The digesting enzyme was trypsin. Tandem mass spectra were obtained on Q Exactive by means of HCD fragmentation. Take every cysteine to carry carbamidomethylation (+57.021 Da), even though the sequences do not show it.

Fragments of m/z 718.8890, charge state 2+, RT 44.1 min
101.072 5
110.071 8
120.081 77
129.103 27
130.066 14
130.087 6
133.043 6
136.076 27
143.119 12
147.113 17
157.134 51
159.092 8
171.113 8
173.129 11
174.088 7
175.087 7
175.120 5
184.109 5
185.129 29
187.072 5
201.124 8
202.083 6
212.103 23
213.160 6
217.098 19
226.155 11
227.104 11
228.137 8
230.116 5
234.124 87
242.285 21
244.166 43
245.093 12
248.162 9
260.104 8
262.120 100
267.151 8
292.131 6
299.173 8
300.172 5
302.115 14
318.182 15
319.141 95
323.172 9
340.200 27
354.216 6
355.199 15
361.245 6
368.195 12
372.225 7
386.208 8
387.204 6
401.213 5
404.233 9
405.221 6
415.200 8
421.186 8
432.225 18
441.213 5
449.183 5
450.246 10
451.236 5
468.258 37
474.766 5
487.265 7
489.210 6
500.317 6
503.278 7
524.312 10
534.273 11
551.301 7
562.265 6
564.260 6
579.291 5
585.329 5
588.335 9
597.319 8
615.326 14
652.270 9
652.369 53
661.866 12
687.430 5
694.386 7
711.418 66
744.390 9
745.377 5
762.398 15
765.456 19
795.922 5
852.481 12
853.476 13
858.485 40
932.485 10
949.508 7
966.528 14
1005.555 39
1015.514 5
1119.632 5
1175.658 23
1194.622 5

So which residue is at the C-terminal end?
K, that is, lysine.

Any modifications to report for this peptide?
Modifications to report: none.

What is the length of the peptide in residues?
Number of residues: 12.

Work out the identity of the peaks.
147.113 -> y1 | 244.166 -> y2 | 372.225 -> y3 | 500.317 -> y4 | 711.418 -> y6 | 858.485 -> y7 | 1005.555 -> y8 | 503.278 -> y8^2 | 1175.658 -> y10 | 588.335 -> y10^2 | 661.866 -> y11^2 | 262.120 -> b2 | 319.141 -> b3 | 432.225 -> b4 | 579.291 -> b5 | 129.103 -> y1-H2O | 130.087 -> y1-NH3 | 226.155 -> y2-H2O | 354.216 -> y3-H2O | 355.199 -> y3-NH3 | 694.386 -> y6-NH3 | 245.093 -> b2-NH3 | 302.115 -> b3-NH3 | 415.200 -> b4-NH3 | 562.265 -> b5-NH3 | 234.124 -> a2 | 404.233 -> a4 | 551.301 -> a5 | 143.119 -> int GL-CO | 171.113 -> int GL | 184.109 -> int PN-CO | 212.103 -> int PN | 318.182 -> int FGL | 340.200 -> int PNK | 468.258 -> int PNKQ | 487.265 -> int FPNK | 101.072 -> Imm-Q | 120.081 -> Imm-F

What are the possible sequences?
NFGLFFPNKQPK (0.99)

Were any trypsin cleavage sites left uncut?
1 missed: after K9.